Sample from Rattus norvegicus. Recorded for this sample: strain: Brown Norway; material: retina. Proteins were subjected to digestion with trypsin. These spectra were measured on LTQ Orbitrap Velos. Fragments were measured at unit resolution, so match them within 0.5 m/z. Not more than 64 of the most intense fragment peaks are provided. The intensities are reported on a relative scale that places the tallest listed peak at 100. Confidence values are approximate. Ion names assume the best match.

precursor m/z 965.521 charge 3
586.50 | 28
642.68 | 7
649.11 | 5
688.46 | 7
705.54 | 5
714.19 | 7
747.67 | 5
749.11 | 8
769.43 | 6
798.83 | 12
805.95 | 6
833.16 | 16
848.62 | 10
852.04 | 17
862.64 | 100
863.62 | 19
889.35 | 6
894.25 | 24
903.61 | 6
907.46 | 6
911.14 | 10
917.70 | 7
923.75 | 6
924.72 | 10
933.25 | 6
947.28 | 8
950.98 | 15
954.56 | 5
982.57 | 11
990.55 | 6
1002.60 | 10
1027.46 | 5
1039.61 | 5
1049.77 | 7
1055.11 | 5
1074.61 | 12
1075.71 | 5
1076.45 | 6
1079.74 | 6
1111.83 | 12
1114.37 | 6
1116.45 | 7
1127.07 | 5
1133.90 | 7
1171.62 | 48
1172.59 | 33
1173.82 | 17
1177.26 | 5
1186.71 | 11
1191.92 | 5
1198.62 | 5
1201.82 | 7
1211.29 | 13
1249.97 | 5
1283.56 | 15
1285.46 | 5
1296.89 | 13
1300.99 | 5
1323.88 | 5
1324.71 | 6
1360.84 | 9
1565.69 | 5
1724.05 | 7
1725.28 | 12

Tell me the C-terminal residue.
Arginine, i.e. R.

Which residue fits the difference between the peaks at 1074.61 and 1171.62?
Spacing 97.01 -> proline (P), residue mass 97.05.

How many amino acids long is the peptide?
Residues: 25.

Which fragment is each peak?
586.50  y10++
649.11  b11++
705.54  b12++
749.11  b13++
769.43  b7-NH3
798.83  b14++
862.64  b15++
911.14  b16++
923.75  b8
950.98  b17-H2O++ or b17-NH3++
1002.60  b9-H2O
1055.11  y18++
1074.61  y9
1075.71  y9 13C
1111.83  y19++
1133.90  b10
1171.62  y10
1172.59  y10 13C
1283.56  y22++
1296.89  b11 or b23++
1360.84  b24++
1724.05  b15

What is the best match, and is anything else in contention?
SIKKTDLHPIYISVQPPSMDVLEQR - 0.99